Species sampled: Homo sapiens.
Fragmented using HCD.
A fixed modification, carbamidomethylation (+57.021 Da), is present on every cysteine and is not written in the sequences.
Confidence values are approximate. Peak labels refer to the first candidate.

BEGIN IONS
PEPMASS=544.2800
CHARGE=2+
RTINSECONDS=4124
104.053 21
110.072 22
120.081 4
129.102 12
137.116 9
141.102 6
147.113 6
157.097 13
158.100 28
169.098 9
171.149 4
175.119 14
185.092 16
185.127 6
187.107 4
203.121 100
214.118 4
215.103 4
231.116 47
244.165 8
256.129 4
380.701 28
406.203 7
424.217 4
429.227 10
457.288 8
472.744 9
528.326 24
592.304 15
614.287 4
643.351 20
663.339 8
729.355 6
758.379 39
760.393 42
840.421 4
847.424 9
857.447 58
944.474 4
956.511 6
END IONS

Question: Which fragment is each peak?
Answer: {"y1": 147.113, "y2": 244.165, "y4": 457.288, "y5": 528.326, "y6": 643.351, "y7": 758.379, "y8": 857.447, "y8(2+)": 429.227, "y9": 956.511, "b2": 231.116, "y1-H2O": 129.102, "y8-NH3": 840.421, "a2": 203.121, "internal VN[Deamidated]-CO": 187.107, "internal VN[Deamidated]": 215.103, "imm. M": 104.053}

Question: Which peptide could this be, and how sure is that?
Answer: MVVN[Deamidated]DAGRPK
Posterior probability: 0.99